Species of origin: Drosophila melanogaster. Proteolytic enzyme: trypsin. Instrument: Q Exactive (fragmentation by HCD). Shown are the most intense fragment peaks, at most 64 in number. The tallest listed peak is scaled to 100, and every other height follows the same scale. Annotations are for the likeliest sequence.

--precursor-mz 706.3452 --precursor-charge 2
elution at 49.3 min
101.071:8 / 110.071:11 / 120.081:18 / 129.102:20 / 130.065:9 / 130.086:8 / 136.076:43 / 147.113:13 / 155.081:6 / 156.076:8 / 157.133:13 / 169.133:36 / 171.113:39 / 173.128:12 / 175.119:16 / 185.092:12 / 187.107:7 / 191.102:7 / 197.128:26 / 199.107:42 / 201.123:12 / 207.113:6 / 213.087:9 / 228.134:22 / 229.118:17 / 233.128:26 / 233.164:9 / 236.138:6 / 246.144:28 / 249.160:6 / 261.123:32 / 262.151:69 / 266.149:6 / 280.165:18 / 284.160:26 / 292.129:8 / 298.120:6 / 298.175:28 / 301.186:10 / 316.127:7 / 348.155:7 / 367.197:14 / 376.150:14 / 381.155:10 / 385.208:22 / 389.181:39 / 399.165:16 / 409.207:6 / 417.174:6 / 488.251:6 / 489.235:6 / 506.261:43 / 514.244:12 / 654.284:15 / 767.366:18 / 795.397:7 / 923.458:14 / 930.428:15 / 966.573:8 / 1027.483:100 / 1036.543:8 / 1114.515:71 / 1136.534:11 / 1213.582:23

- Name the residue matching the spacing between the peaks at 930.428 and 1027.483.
  A gap of 97.055 fits proline (P), residue mass 97.053.

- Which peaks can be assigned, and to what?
  y1 +R	175.119
y2 +S	262.151
y5 +NYD	654.284
y6 +L	767.366
y7 +Y	930.428
y8 +P	1027.483
y8++	514.244
y9 +S	1114.515
y10 +V	1213.582
b2 +TP	199.107
b3 +V	298.175
b4 +S	385.208
b3-H2O	280.165
b4-H2O	367.197
a2	171.113
int(PV-CO)	169.133
int(SP)	185.092
int(VS)	187.107
int(PV)	197.128
int(LN)	228.134
int(PY-CO)	233.128
int(PY)	261.123
int(PVS-H2O)	266.149
int(PVS)	284.160
int(SPY)	348.155
int(PYLN)	488.251
imm Y	136.076

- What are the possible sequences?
  1. TPVSPYLNYDSR - 99%

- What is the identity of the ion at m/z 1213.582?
  The ion y10 accounts for m/z 1213.582: the last 10 residues (VSPYLNYDSR), charge 1+.

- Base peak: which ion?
  m/z 1027.483 is due to y8, that is, the last 8 residues (PYLNYDSR), charge 1+.

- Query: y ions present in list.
  y1, y2, y5, y6, y7, y8, y9 and y10.

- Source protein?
  SD19278p (Tim23, Q8MRW1), residues 36 to 47.